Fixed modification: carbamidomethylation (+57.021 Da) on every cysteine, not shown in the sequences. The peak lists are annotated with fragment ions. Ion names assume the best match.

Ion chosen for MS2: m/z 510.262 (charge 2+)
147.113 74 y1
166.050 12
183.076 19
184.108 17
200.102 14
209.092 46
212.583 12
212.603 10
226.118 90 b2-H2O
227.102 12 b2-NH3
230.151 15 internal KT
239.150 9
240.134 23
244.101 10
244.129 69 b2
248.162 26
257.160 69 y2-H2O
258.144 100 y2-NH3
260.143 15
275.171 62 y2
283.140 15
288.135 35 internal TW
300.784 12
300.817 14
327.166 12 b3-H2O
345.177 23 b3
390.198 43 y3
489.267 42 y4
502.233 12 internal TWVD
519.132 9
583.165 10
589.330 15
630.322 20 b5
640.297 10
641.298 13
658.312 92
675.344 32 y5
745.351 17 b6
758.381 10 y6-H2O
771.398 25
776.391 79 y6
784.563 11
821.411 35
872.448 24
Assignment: DKTWVDQK (high)
Matched intensity: 62%
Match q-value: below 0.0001
Taxon: Rattus norvegicus
Measured neutral mass: 1018.509 Da

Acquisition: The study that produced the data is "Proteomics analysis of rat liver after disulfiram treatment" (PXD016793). This one is from Rattus norvegicus. Sample conditions: strain: Sprague-Dawley; material: liver; treatment: none (standard diet alone); dose: 0 mg/kg body weight; medium: standard diet; time: 12 weeks. Enzyme used for proteolysis: trypsin. Acquired on Q Exactive with HCD.